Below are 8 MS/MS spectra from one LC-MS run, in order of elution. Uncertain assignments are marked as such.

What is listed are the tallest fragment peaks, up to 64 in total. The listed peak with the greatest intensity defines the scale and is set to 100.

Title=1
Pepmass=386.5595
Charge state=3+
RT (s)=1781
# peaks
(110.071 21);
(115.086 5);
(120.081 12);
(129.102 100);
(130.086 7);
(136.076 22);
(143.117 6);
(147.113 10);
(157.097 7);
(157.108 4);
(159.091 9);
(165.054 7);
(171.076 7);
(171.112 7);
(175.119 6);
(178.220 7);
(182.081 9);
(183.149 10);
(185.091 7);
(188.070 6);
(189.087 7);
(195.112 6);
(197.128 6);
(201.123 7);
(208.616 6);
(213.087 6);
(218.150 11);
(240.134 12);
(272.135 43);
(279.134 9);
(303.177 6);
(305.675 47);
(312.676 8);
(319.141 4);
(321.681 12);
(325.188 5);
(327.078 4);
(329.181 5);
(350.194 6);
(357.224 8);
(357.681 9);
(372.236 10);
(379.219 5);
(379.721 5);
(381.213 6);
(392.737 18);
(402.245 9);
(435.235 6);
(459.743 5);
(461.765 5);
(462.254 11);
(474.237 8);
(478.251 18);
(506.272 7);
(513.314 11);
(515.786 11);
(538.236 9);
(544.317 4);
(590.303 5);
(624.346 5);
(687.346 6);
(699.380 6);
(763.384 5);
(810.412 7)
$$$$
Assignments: 201.123: y2-NH3, 218.150: y2, 272.135: b2, 312.676: b5-H2O²⁺, 321.681: b5²⁺, 329.181: y3-NH3, 350.194: b6²⁺, 357.224: a3, 462.254: b8-NH3²⁺, 513.314: b4, 624.346: b5-H2O, 699.380: b6
Sequence: RDIKEGLQKA
Match confidence: high
Close rivals: n/a
Bond coverage: 5 of 9
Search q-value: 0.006
Precursor neutral mass: 1156.657 Da
Order not fixed by the main ion series: R1-D2, I3-K4, L7-Q8, K9-A10

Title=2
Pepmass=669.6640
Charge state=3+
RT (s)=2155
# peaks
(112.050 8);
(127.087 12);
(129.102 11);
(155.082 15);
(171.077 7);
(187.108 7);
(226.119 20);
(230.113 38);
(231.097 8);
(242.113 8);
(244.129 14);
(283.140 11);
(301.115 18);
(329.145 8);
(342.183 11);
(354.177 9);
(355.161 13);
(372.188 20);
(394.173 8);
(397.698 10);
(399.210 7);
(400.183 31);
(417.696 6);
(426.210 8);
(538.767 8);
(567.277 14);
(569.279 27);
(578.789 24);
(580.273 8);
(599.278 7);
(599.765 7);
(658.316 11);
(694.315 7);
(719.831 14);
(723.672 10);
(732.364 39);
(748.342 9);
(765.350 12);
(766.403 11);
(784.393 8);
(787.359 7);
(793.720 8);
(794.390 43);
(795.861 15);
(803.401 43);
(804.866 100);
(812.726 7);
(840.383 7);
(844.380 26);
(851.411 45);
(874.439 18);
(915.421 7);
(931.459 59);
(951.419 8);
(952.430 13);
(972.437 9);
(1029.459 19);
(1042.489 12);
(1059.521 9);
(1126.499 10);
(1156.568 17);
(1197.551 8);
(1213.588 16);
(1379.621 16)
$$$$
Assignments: -
Sequence: none found
Precursor neutral mass: 2005.970 Da

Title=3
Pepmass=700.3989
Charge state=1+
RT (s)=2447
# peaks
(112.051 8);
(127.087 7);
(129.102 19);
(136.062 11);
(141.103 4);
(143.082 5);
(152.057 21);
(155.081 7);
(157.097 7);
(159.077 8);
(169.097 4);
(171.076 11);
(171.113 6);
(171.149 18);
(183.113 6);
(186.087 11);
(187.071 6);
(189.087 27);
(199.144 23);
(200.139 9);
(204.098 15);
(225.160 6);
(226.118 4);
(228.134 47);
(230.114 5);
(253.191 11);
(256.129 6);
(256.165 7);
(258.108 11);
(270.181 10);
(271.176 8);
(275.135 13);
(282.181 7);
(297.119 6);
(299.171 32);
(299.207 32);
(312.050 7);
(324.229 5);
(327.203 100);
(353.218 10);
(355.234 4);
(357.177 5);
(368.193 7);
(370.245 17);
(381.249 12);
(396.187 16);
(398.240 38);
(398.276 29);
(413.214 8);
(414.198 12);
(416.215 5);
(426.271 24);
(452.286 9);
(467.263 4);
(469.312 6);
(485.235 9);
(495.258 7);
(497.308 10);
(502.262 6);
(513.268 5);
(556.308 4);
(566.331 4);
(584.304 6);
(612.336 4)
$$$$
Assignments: 171.149: a2, 186.087: y2-H2O, 199.144: b2, 204.098: y2, 228.134: internal-VAG, 270.181: b3, 275.135: y3, 299.171: internal-AGVA, 299.207: a4, 327.203: b4, 357.177: y4-NH3, 398.276: a5, 414.198: y5-NH3, 426.271: b5, 469.312: a6, 485.235: y6-NH3, 497.308: b6, 502.262: y6, 584.304: y7-NH3
Sequence: VVAGVANA
Match confidence: high
Close rivals: n/a
Bond coverage: 5 of 7
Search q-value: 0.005
Precursor neutral mass: 699.392 Da
Order not fixed by the main ion series: N7-A8

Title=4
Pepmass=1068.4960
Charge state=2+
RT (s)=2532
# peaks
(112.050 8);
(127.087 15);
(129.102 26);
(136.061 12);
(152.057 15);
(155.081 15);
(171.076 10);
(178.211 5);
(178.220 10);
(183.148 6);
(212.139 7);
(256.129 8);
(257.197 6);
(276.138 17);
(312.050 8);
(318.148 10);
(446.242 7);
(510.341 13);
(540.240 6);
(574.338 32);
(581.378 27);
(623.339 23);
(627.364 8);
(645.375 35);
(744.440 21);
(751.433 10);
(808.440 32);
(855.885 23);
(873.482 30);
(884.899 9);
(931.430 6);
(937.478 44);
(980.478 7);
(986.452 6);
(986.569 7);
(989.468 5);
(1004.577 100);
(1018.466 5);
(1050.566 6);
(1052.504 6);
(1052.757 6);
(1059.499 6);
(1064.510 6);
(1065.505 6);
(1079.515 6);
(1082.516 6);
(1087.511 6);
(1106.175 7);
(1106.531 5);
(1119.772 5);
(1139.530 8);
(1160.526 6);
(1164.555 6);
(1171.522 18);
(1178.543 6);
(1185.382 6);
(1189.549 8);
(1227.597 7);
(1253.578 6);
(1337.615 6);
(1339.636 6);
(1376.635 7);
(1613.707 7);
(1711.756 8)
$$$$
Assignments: -
Sequence: unknown
Precursor neutral mass: 2134.977 Da

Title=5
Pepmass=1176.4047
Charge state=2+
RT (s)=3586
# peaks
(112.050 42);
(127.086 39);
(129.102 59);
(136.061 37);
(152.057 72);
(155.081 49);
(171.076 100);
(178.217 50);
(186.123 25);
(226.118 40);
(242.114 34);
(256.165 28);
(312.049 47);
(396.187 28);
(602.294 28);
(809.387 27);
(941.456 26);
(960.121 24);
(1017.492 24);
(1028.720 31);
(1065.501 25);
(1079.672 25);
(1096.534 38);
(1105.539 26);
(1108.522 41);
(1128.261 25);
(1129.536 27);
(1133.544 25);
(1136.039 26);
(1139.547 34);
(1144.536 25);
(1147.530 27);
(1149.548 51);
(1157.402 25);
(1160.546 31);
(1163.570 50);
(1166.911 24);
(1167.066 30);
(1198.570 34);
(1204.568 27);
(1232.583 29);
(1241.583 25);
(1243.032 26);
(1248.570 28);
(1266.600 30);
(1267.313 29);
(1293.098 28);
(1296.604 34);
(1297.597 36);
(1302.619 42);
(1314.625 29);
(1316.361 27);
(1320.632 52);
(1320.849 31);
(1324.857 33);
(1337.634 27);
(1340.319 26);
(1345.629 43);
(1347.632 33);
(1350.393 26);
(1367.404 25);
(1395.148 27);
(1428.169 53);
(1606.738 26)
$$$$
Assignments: -
Sequence: no reliable match
Precursor neutral mass: 2350.795 Da

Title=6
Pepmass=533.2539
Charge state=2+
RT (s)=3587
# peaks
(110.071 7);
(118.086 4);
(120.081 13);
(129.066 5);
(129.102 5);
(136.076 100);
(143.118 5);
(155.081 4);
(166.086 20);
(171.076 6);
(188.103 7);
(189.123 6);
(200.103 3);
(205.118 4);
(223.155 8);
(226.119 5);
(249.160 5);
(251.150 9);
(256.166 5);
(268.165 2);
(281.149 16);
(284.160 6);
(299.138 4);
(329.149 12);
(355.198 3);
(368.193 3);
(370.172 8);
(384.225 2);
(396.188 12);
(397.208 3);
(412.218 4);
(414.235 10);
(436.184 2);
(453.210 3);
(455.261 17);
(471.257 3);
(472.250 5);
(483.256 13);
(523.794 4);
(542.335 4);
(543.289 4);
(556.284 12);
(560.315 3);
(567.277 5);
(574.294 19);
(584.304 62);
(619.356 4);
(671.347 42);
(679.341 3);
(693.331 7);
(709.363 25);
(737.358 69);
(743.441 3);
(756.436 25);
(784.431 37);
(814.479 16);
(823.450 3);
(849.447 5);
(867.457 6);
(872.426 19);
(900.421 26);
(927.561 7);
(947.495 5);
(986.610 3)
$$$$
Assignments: 110.071: immonium H, 120.081: immonium F, 136.076: immonium Y, 166.086: y1, 200.103: b2, 256.166: internal-AAL, 329.149: y2, 384.225: b4, 471.257: b5, 709.363: a7, 737.358: b7, 872.426: a8, 900.421: b8
Sequence: QAALSHEYF
Match confidence: low
Close rivals: n/a
Precursor neutral mass: 1064.493 Da

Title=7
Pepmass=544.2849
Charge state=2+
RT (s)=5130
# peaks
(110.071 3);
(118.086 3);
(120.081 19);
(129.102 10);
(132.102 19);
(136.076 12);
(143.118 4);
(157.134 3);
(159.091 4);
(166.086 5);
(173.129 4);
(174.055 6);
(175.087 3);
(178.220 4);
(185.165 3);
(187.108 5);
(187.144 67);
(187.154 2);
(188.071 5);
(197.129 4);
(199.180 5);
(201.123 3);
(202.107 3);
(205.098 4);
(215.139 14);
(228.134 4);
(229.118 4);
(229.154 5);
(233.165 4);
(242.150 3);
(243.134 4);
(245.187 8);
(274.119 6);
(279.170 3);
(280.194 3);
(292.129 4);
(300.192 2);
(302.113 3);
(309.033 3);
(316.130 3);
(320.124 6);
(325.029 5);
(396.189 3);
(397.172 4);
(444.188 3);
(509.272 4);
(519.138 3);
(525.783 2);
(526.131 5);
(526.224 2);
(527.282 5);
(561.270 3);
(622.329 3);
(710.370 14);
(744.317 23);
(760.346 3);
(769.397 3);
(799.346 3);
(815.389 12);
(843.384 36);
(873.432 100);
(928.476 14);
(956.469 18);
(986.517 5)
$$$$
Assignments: 132.102: y1, 187.144: a2, 197.129: b2-H2O, 201.123: internal-DL-CO, 215.139: b2, 229.118: internal-DL, 245.187: y2, 815.389: a8, 843.384: b8, 873.432: y8, 928.476: a9, 956.469: b9, 986.517: y9
Sequence: TIANNDVDLI
Match confidence: low
Close rivals: TLLSSQQDPV [very low]
Different peptides fit this precursor.
Precursor neutral mass: 1086.555 Da

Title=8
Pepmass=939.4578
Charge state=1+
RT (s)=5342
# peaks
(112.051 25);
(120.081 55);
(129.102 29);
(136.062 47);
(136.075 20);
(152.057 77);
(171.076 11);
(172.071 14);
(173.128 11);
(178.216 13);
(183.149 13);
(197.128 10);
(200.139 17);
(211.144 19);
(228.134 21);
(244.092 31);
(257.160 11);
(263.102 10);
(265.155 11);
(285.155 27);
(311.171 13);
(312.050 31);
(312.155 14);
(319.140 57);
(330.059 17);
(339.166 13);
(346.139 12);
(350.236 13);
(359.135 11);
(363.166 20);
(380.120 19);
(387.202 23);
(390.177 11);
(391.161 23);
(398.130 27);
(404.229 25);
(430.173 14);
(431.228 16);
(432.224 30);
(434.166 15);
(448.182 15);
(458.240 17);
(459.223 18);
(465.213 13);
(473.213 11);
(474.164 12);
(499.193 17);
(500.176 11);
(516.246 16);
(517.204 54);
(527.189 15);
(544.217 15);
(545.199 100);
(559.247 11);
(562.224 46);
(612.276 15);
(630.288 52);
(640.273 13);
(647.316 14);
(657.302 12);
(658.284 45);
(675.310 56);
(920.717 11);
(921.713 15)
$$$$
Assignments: 120.081: immonium F, 244.092: b3, 265.155: y2, 285.155: internal-GNI, 319.140: internal-FGN, 363.166: a4, 391.161: b4, 430.173: b5-H2O, 432.224: internal-FGNI, 434.166: internal-DFGN, 448.182: b5, 544.217: b6-H2O, 545.199: b6-NH3, 562.224: b6, 647.316: a7, 657.302: b7-H2O, 658.284: b7-NH3, 675.310: b7
Sequence: AGDFGNIFV
Match confidence: high
Close rivals: n/a
Bond coverage: 5 of 8
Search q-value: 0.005
Precursor neutral mass: 938.451 Da
Order not fixed by the main ion series: A1-D3, F8-V9

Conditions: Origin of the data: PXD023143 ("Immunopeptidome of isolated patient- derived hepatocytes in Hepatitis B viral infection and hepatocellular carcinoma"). Source species: Homo sapiens. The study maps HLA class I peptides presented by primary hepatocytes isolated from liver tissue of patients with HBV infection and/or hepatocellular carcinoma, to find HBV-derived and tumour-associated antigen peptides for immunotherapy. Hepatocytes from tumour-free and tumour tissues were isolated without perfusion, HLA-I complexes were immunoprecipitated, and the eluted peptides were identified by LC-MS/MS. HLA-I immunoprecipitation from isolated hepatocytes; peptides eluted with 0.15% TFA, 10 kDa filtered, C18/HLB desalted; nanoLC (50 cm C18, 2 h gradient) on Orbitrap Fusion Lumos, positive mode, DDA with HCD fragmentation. Proteolytic digestion was not part of the sample preparation. Spectra were acquired by HCD fragmentation; the instrument was Orbitrap Fusion Lumos.